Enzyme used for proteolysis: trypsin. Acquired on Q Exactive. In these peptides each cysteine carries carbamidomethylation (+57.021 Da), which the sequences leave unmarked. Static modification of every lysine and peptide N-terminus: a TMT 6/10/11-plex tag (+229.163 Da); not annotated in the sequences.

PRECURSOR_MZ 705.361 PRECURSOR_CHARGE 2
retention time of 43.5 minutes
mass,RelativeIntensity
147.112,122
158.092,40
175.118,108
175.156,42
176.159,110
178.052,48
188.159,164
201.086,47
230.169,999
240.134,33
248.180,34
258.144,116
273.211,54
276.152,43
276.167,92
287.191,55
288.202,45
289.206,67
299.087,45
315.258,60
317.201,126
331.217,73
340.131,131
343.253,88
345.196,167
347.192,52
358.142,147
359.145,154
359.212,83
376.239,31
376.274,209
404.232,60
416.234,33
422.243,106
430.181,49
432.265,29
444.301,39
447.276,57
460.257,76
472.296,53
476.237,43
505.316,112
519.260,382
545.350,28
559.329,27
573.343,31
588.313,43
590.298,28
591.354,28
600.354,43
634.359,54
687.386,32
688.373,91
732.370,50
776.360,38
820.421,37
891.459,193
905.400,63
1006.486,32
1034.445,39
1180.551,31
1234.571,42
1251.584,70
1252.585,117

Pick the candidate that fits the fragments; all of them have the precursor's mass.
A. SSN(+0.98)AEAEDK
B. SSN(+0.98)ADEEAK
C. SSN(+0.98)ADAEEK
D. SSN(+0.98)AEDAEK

C
Match counts for b and y ions: 9 for A, 9 for B, 13 for C and 11 for D.

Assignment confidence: 99%
Peak annotations: 230.17 -> cleaved tag, 289.21 -> a1, 317.20 -> b1, 376.24 -> a2, 376.27 -> y1, 404.23 -> b2, 505.32 -> y2, 519.26 -> b3, 590.30 -> b4, 634.36 -> y3, 687.39 -> y4-H2O, 688.37 -> y4-NH3, 776.36 -> b6, 820.42 -> y5, 891.46 -> y6, 905.40 -> b7, 1006.49 -> y7, 1034.45 -> b8